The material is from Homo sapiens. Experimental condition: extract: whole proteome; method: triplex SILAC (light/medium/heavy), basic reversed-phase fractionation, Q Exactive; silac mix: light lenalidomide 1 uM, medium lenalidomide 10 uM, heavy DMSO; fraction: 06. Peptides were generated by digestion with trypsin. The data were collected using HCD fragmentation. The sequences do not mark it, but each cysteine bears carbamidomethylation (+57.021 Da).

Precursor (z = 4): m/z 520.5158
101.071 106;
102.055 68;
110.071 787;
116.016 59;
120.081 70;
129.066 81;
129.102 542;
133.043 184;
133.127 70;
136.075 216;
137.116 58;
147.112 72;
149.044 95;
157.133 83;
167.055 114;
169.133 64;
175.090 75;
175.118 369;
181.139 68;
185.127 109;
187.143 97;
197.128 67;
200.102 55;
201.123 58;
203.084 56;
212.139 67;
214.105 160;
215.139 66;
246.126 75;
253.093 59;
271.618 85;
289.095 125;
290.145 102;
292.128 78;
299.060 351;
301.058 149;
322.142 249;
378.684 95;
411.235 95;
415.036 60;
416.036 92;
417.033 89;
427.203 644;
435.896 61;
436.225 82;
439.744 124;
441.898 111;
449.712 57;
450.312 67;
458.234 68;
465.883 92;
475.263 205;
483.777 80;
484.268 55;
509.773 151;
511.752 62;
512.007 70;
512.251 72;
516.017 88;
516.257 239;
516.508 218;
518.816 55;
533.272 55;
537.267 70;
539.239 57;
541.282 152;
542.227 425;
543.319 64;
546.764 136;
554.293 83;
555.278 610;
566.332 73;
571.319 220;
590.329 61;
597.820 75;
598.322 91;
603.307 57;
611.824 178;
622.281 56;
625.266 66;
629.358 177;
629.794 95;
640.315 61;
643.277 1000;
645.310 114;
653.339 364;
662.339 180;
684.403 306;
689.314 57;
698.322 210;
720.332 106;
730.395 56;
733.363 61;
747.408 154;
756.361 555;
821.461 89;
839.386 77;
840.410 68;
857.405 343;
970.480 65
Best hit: KGNTGIIHGACLTLTDHDR
Estimated probability: 99%
PTMs: only the fixed ones
Molecular formula: C86H143N29O29S
Precursor error: +0.7 ppm
Matched intensity: 64%
Organism: Homo sapiens
Residues the ladder does not order: K1-G5
Matched peaks:
643.28: y_5
110.07: imm(H)
427.20: y_3
555.28: b_11(2+)
756.36: y_6
542.23: y_4
175.12: y_1
653.34: b_13-H2O(2+)
857.41: y_7
684.40: b_7
322.14: y_5(2+)
516.26: precursor-NH3(4+)
571.32: b_6
516.51: precursor-NH3(4+) 13C
698.32: y_12(2+)
475.26: b_10(2+)
133.04: imm(C(cam))
662.34: b_13(2+)
611.82: b_12(2+)
214.11: y_3(2+)
546.76: b_11-NH3(2+)
289.10: GAC internal
439.74: b_9(2+)
441.90: b_13(3+)
101.07: GA-CO internal
290.15: y_2
187.14: LT-CO internal
411.24: b_8(2+)
378.68: y_6(2+)
629.79: y_11(2+)
465.88: y_12(3+)
821.46: b_8
271.62: y_4(2+)
554.29: b_6-NH3
129.07: GA internal
458.23: b_5
197.13: LT-H2O internal
625.27: y_5-H2O
215.14: LT internal
543.32: a_6
253.09: DH internal
689.31: y_12-H2O(2+)
603.31: b_12-NH3(2+)